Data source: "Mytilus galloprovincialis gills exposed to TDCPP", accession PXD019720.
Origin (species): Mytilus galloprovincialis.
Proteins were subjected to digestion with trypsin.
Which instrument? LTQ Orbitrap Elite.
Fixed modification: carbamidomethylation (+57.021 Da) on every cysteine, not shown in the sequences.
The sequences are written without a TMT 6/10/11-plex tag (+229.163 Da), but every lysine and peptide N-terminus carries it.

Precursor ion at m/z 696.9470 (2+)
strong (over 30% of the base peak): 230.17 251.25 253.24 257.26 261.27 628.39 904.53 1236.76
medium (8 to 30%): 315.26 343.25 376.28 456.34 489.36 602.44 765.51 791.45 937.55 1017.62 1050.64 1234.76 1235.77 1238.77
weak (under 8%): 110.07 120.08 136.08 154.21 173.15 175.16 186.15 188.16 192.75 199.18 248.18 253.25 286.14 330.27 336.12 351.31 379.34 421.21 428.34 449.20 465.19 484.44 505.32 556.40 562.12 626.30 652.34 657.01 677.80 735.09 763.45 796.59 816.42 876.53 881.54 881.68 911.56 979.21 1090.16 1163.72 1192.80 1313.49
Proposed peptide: LLGDYLLK (confident)
Modified residues: only the fixed ones | Theoretical neutral mass: 1391.8794 Da | Mass error: +0.0 ppm | Intensity explained: 40% | Bond coverage: 6 of 7 | Source protein: Sjoegren syndrome/scleroderma autoantigen 1 (MGAL_10B086148, A0A8B6GMR4) | Taxon: Mytilus galloprovincialis | Stretches of unproven order: G3-D4
Matched peaks: 376.28 [y1+], 489.36 [y2+], 602.44 [y3+], 765.51 [y4+], 937.55 [y6+], 1050.64 [y7+], 343.25 [b1+], 456.34 [b2+], 628.39 [b4+], 791.45 [b5+], 904.53 [b6+], 1017.62 [b7+], 315.26 [a1+], 428.34 [a2+], 763.45 [a5+], 286.14 [LGD internal], 336.12 [GDY internal], 449.20 [LGDY internal], 136.08 [imm(Y)], 230.17 [tag ion]